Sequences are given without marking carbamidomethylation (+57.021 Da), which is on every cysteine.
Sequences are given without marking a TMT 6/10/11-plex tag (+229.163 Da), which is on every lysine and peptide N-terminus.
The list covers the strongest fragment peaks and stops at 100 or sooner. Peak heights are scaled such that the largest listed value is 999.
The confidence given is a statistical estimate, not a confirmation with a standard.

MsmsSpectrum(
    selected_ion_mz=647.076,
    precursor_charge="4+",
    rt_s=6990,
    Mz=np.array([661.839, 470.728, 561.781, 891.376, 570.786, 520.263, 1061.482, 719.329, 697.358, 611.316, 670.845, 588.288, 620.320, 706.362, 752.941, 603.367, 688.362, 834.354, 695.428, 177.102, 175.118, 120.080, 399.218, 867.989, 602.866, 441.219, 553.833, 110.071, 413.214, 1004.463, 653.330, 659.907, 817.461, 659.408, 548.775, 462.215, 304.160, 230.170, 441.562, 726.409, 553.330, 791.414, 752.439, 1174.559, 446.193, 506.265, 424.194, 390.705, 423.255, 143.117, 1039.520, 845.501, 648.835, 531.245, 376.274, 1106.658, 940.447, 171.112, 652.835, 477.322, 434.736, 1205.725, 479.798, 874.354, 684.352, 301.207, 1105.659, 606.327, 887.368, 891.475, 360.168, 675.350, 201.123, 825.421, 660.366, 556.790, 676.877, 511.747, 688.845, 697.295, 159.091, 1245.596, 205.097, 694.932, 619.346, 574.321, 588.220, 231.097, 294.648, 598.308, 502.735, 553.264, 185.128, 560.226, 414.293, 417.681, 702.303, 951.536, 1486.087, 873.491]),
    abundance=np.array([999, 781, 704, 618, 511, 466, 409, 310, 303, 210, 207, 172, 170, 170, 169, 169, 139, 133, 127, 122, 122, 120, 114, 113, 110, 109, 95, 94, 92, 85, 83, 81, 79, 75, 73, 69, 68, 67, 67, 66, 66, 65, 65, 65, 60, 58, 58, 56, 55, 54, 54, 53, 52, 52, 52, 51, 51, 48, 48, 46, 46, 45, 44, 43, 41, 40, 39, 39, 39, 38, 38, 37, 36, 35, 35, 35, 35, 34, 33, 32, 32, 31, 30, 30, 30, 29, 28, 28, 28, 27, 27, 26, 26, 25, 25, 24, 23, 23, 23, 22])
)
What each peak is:
ion	m/z
b10-H2O++	661.839
b6++	470.728
b8-H2O++	561.781
y7	891.376
b8++	570.786
b7++	520.263
y9	1061.482
y5	719.329
b11-H2O++	697.358
b9-H2O++	611.316
b10++	670.845
y4	588.288
b9++	620.320
b11++	706.362
b4	688.362
y6	834.354
y1	175.118
immonium F	120.080
y3	441.219
immonium H	110.071
b5++	413.214
y8	1004.463
b6-NH3++	462.215
y2	304.160
cleaved tag	230.170
b13++	791.414
y10	1174.559
y7++	446.193
y3-NH3	424.194
int. IG-CO	143.117
b7	1039.520
y9++	531.245
b6	940.447
int. IG	171.112
y7-NH3	874.354
b1	301.207
y5++	360.168
int. VT	201.123
b5	825.421
a4	660.366
b7-NH3++	511.747
y11	1245.596
b3	574.321
y4++	294.648
y8++	502.735
int. AI	185.128
b2	414.293
y6++	417.681
y5-NH3	702.303
Candidate sequences:
  ALCNHDVTVTAIGIGDMFHER | confident
Intensity explained: 73%
Bonds covered: 20 of 20
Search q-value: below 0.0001
From protein: VWFA domain-containing protein (COL6A2, A0ABI8AFK9)
Protein's organism: Felis catus
Order not fixed by the main ion series: none

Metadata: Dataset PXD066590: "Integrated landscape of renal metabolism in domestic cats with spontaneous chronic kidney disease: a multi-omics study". Material from Felis catus was analysed. Sample details: material: kidney medulla. The peptides come from proteins digested with trypsin. These spectra were measured on Orbitrap Fusion Lumos.